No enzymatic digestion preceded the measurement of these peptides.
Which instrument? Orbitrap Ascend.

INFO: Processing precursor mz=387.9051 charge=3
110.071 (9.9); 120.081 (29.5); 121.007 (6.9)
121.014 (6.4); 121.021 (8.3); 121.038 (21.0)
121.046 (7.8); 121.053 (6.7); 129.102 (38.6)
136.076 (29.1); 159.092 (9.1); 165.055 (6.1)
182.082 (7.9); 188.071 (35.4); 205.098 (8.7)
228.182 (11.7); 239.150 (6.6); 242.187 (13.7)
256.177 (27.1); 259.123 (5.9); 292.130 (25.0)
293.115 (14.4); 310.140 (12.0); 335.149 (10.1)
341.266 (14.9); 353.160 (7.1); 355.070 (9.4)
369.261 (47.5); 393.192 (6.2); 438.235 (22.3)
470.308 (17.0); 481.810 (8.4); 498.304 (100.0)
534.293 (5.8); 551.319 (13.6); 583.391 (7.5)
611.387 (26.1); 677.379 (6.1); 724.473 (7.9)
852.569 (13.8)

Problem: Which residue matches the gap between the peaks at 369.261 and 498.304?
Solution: Observed 129.043, residue mass 129.043, matched to glutamate (E).

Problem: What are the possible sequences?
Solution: RVLELLKQY - 0.99

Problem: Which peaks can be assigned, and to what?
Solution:
| m/z | ion |
|---|---|
| 120.08 | b(2)-NH3++ |
| 136.08 | Imm-Y |
| 182.08 | y(1) |
| 228.18 | a(2) |
| 239.15 | b(2)-NH3 |
| 242.19 | internal LK |
| 256.18 | b(2) |
| 292.13 | y(2)-H2O |
| 293.12 | y(2)-NH3 |
| 310.14 | y(2) |
| 341.27 | a(3) |
| 369.26 | b(3) |
| 438.24 | y(3) |
| 470.31 | a(4) |
| 481.81 | b(8)-H2O++ |
| 498.30 | b(4) |
| 534.29 | y(4)-NH3 |
| 551.32 | y(4) |
| 583.39 | a(5) |
| 611.39 | b(5) |
| 724.47 | b(6) |
| 852.57 | b(7) |